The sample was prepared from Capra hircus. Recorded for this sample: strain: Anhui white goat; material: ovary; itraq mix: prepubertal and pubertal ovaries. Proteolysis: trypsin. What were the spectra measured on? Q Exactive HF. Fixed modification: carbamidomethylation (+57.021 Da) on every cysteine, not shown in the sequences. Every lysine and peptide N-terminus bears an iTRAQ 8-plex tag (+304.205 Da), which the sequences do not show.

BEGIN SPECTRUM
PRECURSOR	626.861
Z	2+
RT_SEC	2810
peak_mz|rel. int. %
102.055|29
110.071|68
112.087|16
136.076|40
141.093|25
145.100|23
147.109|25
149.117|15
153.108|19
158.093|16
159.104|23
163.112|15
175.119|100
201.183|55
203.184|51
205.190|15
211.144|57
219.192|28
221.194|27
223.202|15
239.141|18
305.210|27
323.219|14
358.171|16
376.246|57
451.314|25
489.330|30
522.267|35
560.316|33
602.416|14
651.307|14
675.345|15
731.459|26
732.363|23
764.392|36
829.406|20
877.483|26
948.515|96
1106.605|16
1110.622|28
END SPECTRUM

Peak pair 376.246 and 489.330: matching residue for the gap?
Spacing 113.084 -> leucine or isoleucine (L/I), residue mass 113.084.

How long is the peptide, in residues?
Residue count: 8.

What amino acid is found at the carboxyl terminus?
R, arginine.

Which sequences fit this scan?
AILEFAER
P(correct): 0.99
Alternatives: -

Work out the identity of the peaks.
175.119 = y1, 522.267 = y4, 651.307 = y5, 764.392 = y6, 877.483 = y7, 376.246 = b1, 489.330 = b2, 602.416 = b3, 731.459 = b4, 158.093 = y1-NH3, 358.171 = y3-NH3, 102.055 = immonium E, 112.087 = immonium R-NH3, 305.210 = tag ion

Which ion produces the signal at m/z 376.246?
At m/z 376.246 the ion is b1, which denotes the first residue (A), charge 1+.

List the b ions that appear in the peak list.
b1, b2, b3 and b4.

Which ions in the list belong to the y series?
y1, y4, y5, y6 and y7.